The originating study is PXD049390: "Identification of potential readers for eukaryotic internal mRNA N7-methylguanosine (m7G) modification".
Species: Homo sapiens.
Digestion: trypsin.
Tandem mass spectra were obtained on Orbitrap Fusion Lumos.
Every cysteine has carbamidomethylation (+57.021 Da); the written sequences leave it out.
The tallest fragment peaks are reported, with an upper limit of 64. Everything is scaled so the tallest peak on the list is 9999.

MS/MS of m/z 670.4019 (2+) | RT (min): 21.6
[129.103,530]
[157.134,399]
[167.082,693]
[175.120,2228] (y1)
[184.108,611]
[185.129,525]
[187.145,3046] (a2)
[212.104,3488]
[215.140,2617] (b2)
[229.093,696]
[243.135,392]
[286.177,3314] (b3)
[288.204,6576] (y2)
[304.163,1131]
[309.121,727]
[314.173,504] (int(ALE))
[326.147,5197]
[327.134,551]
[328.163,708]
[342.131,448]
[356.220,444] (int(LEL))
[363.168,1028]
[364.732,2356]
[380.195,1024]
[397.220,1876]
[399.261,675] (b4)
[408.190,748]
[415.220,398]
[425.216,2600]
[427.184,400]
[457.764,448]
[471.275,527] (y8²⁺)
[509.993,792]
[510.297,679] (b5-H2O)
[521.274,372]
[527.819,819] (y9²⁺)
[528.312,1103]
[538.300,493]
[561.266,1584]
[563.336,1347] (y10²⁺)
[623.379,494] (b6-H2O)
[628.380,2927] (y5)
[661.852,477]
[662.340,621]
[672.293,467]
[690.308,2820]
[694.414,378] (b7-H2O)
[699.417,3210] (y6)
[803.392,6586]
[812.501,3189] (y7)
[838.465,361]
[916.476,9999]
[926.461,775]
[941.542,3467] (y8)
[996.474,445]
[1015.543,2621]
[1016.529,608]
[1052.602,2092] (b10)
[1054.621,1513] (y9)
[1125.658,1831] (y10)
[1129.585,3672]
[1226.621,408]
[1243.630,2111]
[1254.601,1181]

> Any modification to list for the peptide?
No, none to report.

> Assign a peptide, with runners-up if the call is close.
- TLALELAPKDIR (prob. 0.99)

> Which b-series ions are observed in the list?
b2, b3, b4 and b10.

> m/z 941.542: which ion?
The ion at m/z 941.542 is y8, corresponding to the last 8 residues (ELAPKDIR), charge 1+.

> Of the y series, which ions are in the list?
y1, y2, y5, y6, y7, y8, y9 and y10.

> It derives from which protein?
Dehydrogenase/reductase SDR family member 2, mitochondrial (DHRS2, Q13268), residues 198 to 209.